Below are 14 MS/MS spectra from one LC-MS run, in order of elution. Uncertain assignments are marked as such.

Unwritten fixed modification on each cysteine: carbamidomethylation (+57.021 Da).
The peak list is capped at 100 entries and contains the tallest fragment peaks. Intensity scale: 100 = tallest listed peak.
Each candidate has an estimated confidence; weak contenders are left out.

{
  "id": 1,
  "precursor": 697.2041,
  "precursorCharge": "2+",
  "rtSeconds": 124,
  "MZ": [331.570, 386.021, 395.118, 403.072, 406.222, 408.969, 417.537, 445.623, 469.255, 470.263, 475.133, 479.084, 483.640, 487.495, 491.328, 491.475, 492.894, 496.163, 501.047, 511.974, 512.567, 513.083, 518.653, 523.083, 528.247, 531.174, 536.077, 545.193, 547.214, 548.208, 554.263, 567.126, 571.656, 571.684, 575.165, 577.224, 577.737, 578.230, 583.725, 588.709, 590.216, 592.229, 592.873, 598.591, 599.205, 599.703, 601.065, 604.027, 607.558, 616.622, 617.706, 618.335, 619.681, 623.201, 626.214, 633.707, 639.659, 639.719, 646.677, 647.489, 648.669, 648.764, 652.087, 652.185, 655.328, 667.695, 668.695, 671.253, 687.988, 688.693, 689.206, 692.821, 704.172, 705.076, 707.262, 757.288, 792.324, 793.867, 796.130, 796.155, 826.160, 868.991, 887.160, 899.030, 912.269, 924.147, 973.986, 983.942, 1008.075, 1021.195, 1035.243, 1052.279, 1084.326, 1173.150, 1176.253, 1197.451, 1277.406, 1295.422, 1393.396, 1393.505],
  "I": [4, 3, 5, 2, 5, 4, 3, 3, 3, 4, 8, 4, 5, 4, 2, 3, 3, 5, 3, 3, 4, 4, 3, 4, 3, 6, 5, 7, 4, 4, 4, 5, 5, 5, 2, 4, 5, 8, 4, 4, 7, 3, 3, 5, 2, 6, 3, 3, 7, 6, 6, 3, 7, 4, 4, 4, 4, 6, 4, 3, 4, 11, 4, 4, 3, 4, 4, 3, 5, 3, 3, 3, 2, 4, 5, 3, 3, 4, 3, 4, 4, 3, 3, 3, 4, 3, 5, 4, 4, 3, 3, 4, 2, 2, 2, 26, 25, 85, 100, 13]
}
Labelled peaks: none
Candidate peptides: no reliable match

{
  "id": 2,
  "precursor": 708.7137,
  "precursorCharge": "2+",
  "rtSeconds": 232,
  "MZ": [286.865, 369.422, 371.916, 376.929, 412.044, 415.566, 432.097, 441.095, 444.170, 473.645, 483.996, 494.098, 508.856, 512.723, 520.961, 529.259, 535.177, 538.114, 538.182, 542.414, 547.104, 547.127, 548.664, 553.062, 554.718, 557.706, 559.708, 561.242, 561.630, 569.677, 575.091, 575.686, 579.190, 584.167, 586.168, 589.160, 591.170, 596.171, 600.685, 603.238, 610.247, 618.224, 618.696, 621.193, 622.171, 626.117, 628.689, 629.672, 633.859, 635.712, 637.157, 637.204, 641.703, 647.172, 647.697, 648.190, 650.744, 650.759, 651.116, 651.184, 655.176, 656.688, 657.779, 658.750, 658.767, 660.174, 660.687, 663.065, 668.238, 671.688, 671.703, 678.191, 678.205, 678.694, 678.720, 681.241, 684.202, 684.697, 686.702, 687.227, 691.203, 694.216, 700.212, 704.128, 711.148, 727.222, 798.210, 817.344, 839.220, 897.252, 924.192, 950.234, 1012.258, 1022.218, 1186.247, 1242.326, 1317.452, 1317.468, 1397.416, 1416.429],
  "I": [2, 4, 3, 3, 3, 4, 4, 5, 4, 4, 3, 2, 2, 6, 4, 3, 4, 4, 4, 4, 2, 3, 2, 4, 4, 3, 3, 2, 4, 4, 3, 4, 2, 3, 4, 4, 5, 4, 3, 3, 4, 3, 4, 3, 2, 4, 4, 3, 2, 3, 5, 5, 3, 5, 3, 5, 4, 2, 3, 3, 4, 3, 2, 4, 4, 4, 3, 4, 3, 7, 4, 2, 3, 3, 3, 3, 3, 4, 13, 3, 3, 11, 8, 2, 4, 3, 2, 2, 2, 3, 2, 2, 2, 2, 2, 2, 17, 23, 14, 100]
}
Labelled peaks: none
Candidate peptides: unidentified

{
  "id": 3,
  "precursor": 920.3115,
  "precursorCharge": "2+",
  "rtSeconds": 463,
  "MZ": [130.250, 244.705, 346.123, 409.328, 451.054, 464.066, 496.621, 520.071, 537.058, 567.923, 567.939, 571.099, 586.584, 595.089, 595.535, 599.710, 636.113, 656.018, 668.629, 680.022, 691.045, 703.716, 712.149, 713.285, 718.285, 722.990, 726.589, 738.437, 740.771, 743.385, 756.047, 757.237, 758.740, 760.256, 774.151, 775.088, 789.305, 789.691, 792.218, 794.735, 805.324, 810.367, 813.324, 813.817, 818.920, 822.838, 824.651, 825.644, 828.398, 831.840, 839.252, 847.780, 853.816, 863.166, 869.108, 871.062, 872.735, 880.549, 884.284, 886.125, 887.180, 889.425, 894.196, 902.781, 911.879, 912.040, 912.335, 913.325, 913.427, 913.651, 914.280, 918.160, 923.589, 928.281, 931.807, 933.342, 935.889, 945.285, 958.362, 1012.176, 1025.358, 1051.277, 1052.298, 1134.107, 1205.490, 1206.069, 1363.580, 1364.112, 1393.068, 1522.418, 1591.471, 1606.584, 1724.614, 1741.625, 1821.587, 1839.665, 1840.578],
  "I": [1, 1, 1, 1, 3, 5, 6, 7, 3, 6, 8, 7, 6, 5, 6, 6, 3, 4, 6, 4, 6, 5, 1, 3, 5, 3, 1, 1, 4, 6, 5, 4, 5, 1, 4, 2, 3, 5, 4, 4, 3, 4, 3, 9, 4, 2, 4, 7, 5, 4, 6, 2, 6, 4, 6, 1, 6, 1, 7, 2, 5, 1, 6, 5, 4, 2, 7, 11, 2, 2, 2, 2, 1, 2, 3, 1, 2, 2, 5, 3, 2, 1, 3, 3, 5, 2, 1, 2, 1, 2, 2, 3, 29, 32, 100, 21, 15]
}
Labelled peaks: none
Candidate peptides: no reliable match

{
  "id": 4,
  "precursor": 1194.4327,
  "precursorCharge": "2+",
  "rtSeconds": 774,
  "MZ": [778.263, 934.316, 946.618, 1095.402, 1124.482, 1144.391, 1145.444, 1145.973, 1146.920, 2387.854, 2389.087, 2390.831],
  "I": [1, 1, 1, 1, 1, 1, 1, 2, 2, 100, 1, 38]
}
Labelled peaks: none
Candidate peptides: no reliable match

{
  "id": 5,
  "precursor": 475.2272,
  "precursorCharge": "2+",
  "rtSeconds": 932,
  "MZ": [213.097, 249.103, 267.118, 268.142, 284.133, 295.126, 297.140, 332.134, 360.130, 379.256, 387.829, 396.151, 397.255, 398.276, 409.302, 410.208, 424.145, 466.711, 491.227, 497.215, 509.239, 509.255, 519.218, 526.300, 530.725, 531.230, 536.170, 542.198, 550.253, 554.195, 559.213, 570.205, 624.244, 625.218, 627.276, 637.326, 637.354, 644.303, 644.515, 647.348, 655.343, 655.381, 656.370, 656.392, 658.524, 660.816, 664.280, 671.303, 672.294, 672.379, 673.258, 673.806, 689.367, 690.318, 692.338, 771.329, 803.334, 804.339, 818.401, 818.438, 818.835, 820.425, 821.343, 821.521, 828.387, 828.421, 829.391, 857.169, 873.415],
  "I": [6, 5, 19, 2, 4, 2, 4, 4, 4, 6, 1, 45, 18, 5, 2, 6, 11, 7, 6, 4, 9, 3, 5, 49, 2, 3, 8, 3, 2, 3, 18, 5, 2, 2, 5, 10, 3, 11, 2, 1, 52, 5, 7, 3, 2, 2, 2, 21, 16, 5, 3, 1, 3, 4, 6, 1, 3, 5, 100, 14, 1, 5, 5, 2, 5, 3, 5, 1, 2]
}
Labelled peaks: 397.255 y3, 526.300 y4, 655.343 y5, 818.401 y6, 803.334 b6, 637.326 y5-H2O, 267.118 a2, 396.151 a3, 466.711 precursor-NH3++, 509.239 EEHL internal, 559.213 YEEH internal
Candidate peptides:
* MYEEHLK, 0.85
Elemental formula: C42H64N10O13S
Monoisotopic mass: 948.4375 Da
Cleavages seen: 5 of 6
From protein: Enhancer of rudimentary homolog (ERH, P84090)
Location: 35-41
Residues the ladder does not order: H5-L6

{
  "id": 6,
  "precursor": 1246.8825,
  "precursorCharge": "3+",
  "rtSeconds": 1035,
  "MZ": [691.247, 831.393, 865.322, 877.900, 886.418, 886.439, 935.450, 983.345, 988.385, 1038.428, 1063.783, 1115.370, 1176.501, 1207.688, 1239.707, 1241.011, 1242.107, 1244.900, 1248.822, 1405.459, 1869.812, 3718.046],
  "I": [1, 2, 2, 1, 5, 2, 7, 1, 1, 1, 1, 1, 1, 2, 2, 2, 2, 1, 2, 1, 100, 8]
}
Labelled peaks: none
Candidate peptides: not identified

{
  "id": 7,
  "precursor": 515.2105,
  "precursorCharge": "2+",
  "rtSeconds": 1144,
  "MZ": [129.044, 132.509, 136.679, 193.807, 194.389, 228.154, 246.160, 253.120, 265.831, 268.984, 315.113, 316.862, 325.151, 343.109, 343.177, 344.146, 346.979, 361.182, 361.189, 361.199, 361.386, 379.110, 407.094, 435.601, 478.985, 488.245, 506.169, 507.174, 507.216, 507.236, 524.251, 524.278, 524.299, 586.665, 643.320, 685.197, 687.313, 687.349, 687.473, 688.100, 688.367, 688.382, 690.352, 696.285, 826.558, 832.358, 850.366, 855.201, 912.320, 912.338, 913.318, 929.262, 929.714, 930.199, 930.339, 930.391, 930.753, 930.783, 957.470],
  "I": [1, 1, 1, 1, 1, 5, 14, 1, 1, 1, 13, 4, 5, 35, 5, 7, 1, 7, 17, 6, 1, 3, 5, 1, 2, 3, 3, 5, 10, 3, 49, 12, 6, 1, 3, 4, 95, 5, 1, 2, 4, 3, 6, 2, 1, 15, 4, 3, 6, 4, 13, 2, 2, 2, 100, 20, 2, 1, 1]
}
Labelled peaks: none
Candidate peptides: unassigned

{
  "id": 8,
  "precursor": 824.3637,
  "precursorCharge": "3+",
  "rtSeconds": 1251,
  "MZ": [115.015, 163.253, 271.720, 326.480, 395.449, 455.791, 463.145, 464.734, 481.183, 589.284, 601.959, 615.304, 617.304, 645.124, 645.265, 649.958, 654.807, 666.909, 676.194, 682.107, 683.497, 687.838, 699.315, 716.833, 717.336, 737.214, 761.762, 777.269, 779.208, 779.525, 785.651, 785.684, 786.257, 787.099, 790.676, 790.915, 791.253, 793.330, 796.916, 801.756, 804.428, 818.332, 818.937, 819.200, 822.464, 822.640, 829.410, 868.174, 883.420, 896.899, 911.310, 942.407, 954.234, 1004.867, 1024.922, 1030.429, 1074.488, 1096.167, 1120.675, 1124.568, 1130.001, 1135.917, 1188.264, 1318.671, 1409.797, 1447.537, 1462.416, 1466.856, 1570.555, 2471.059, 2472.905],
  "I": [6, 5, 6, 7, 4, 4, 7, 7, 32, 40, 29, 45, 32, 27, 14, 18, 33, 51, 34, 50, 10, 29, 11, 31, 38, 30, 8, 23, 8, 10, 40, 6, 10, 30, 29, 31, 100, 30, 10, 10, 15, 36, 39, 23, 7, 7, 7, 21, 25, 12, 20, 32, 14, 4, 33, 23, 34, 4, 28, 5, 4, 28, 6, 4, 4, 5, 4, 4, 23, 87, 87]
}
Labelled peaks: none
Candidate peptides: no reliable match

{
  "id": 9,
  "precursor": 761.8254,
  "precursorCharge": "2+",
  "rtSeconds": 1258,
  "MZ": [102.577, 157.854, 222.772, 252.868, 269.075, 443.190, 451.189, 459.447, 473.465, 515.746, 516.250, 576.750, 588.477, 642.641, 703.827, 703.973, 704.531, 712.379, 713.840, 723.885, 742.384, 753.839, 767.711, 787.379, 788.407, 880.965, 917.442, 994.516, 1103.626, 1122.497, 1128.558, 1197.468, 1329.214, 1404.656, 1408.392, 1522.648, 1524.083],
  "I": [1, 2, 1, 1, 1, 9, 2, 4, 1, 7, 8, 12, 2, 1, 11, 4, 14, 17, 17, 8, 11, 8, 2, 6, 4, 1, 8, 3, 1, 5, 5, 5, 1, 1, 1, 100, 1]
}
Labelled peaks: none
Candidate peptides: not identified

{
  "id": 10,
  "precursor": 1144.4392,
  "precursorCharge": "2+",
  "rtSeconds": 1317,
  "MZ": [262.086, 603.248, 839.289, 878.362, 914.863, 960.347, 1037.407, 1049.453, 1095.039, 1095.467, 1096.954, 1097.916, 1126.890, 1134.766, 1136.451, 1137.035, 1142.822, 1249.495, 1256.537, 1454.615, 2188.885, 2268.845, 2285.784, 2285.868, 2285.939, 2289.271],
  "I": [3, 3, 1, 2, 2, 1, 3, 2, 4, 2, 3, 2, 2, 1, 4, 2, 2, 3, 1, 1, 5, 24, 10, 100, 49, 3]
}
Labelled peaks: none
Candidate peptides: no confident match

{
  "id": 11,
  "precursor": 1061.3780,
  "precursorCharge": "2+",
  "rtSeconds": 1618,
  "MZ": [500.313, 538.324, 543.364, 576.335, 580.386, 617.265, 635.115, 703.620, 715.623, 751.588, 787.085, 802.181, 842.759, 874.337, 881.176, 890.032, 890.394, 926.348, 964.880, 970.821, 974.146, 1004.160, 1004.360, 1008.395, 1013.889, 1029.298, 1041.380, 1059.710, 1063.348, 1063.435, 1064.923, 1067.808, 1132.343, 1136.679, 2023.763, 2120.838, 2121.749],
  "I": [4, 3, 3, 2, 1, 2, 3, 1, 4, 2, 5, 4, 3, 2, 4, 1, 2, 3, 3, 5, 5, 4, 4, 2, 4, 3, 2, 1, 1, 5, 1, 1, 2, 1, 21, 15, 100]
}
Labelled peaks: none
Candidate peptides: none found

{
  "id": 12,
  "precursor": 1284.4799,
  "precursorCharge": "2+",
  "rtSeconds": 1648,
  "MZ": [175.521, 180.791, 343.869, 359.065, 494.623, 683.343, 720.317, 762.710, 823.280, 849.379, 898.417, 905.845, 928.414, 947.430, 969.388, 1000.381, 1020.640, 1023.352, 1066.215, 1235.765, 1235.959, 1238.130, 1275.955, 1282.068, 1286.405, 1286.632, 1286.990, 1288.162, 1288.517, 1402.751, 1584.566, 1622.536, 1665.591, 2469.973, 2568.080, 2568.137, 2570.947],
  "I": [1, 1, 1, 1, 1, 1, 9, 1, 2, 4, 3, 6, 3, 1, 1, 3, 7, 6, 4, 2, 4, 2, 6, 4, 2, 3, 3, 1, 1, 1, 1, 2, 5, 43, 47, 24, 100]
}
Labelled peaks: none
Candidate peptides: unassigned

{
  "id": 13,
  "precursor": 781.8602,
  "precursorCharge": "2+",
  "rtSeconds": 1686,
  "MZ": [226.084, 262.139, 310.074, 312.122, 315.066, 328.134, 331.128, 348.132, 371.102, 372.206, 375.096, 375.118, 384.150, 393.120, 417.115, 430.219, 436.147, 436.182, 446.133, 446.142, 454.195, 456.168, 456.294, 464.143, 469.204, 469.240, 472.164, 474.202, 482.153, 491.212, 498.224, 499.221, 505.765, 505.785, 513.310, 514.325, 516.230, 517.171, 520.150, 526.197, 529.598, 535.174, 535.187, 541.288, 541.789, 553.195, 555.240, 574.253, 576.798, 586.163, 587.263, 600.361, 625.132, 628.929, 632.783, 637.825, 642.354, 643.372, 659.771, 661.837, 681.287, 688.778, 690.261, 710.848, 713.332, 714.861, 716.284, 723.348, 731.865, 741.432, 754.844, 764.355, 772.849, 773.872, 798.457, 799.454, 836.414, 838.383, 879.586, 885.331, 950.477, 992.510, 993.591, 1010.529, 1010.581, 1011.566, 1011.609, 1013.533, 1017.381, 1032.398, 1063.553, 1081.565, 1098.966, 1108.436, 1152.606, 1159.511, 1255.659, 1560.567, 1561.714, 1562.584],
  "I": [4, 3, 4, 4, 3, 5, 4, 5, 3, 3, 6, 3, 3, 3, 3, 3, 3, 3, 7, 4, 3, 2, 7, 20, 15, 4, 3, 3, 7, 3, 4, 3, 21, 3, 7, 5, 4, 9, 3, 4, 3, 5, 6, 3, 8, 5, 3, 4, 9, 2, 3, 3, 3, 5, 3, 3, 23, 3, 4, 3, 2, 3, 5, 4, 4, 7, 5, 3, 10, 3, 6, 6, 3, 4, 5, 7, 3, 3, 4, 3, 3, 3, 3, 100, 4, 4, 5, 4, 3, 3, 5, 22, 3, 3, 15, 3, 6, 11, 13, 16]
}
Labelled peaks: none
Candidate peptides: unassigned

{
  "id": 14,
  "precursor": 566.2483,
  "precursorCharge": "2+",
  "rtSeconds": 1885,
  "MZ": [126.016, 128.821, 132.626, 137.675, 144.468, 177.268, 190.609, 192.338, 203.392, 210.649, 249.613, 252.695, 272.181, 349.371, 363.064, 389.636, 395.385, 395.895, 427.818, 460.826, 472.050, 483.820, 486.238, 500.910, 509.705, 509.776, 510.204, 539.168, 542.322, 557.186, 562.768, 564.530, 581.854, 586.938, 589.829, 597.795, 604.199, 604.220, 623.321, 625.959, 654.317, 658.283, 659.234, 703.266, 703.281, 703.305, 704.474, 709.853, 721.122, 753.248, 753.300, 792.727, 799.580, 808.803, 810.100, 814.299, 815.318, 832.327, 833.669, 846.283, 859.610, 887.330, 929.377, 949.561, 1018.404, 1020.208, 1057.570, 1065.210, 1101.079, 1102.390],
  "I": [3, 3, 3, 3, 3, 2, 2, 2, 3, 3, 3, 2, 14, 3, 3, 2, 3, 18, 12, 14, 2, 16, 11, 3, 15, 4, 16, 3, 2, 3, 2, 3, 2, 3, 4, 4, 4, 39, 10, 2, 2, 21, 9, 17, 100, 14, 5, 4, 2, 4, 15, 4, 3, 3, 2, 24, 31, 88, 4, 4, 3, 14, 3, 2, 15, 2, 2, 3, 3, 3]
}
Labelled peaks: 604.220 y4, 703.281 y5, 832.327 y6, 1018.404 y7, 509.705 y7++, 753.300 b5-H2O, 510.204 y7++ isotope
Candidate peptides:
* LWEVY(+79.97)GER, 0.50

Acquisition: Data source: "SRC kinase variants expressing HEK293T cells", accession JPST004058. Sample source (organism): Homo sapiens. Recorded for this sample: strain: HEK293T; material: cell lysate; extract: TiO2 phosphopeptide enrichment. Proteolytic enzyme: trypsin.